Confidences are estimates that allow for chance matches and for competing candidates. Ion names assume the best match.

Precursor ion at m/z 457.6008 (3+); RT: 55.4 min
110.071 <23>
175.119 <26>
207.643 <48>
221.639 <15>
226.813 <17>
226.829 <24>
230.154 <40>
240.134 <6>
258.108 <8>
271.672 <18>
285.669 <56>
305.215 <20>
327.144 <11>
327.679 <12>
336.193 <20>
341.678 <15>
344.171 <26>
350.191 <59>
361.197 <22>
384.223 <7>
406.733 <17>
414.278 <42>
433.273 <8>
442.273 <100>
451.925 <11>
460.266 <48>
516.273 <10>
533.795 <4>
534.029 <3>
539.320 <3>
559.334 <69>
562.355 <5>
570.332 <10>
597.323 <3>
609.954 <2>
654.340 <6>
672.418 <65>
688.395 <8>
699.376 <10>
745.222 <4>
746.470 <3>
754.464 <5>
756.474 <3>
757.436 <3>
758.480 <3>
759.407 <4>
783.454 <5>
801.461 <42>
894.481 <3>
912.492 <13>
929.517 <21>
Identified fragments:
175.119  y1
361.197  y2
460.266  y3
559.334  y4
672.418  y5
801.461  y6
929.517  y7
442.273  b1
221.639  b1²⁺
570.332  b2
285.669  b2²⁺
699.376  b3
350.191  b3²⁺
406.733  b4²⁺
344.171  y2-NH3
783.454  y6-H2O
912.492  y7-NH3
341.678  b3-NH3²⁺
414.278  a1
451.925  precursor-NH3³⁺
258.108  internal QE
110.071  imm H
305.215  cleaved tag
Sequence: [TMTpro]-HQELVVWR
ID confidence: 0.99
Next best: none
Modifications: a TMTpro tag on the N-terminus | Mass error: +1.1 ppm | Bond coverage: 7 of 7 | Measured neutral mass: 1369.781 Da | Stretches of unproven order: none

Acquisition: Peptides were generated by digestion with trypsin. Acquisition was done on Orbitrap Fusion Lumos.